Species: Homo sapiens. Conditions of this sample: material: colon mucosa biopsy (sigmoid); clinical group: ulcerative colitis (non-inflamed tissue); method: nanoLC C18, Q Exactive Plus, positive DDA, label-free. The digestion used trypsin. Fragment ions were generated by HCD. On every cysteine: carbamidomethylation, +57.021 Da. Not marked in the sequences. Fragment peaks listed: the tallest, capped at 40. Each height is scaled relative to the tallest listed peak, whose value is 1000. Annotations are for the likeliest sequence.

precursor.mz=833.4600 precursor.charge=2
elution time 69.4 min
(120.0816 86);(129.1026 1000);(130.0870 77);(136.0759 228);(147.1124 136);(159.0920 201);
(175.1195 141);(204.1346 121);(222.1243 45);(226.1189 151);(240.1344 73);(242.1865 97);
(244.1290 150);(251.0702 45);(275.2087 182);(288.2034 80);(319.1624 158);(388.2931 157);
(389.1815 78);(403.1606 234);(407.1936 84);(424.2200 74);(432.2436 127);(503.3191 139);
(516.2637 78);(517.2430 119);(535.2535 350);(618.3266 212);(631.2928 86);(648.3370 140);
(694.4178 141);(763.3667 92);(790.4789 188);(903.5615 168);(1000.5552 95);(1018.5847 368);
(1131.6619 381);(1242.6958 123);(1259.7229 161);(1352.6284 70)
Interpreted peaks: 147.1124 y1 | 275.2087 y2 | 388.2931 y3 | 503.3191 y4 | 790.4789 y7 | 903.5615 y8 | 1018.5847 y9 | 1131.6619 y10 | 1259.7229 y11 | 694.4178 y12^2 | 407.1936 b3 | 535.2535 b4 | 648.3370 b5 | 763.3667 b6 | 129.1026 y1-H2O | 130.0870 y1-NH3 | 1000.5552 y9-H2O | 1242.6958 y11-NH3 | 389.1815 b3-H2O | 517.2430 b4-H2O | 631.2928 b11-NH3^2 | 242.1865 internal LK | 244.1290 internal DK | 136.0759 imm(Y)
Best candidate: YDKQIDLSTVDLKK, 0.99
Cleavages seen: 10 of 13
Protein: Mesencephalic astrocyte-derived neurotrophic factor (MANF, P55145)